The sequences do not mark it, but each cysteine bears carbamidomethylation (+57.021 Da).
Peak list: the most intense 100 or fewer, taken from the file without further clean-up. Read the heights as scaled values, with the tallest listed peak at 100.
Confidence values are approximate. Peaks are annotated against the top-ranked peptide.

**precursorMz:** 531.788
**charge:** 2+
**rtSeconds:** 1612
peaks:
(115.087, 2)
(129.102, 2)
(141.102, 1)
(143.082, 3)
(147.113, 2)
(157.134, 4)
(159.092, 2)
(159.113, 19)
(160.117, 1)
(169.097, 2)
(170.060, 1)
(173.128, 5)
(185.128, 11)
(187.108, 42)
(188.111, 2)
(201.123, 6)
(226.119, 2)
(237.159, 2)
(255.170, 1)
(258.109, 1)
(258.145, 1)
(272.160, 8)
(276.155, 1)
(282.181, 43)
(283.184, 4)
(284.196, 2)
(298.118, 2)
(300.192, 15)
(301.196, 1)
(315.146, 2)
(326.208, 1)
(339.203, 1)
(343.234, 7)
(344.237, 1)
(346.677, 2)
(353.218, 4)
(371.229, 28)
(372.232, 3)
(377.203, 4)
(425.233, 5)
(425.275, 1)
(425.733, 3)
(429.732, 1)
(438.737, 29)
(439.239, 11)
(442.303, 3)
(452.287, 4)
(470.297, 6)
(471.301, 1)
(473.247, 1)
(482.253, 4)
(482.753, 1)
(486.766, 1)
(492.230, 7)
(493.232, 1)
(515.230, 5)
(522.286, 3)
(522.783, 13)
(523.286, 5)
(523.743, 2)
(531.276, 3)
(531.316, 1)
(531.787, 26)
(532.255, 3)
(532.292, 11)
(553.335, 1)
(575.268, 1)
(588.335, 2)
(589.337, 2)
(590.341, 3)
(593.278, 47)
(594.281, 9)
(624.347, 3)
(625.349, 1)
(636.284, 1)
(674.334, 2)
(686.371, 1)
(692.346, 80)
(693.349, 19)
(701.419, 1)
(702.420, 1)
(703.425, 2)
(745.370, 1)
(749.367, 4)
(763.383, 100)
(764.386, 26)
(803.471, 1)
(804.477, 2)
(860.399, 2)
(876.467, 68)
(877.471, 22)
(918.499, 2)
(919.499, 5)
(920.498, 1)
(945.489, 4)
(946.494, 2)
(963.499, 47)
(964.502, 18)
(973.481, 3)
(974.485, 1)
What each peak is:
y7: 763.383
y6: 692.346
y8: 876.467
y5: 593.278
y9: 963.499
b3-H2O: 282.181
b2: 187.108
y8(2+): 438.737
b4: 371.229
y7 isotope: 764.386
prec(2+): 531.787
y8 isotope: 877.471
a2: 159.113
y6 isotope: 693.349
y9 isotope: 964.502
b3: 300.192
prec-H2O(2+): 522.783
prec(2+) isotope: 532.292
LA internal: 185.128
y8(2+) isotope: 439.239
y5 isotope: 594.281
SLA internal: 272.160
a4: 343.234
y4: 492.230
b5: 470.297
SL internal: 201.123
prec-H2O(2+) isotope: 523.286
SL-CO internal: 173.128
y9-H2O: 945.489
b3-H2O isotope: 283.184
y3: 377.203
b4-H2O: 353.218
y9(2+): 482.253
LA-CO internal: 157.134
b5-H2O: 452.287
b4 isotope: 372.232
a5: 442.303
LAV internal: 284.196
b2-H2O: 169.097
y1: 147.113
y6(2+): 346.677
b2 isotope: 188.111
y1-H2O: 129.102
y6-H2O: 674.334
y9-H2O isotope: 946.494
y2-H2O: 258.145
y7-H2O: 745.370
y9(2+) isotope: 482.753
b3 isotope: 301.196
y2: 276.155
y8-H2O(2+): 429.732
b5 isotope: 471.301
y5-H2O: 575.268
y4 isotope: 493.232
a2 isotope: 160.117
b7: 686.371
a4 isotope: 344.237
y9-H2O(2+): 473.247
b6-H2O: 553.335
Rank 1: VSLAVTDTEK (prob. 0.99)
PTMs: none; Theoretical neutral mass: 1061.5605 Da; Bonds covered: 9 of 9; Observed mass: 1061.561 Da; Order not shown by the fragments: none

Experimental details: Fragmentation type: HCD. The peptides are synthetic standards.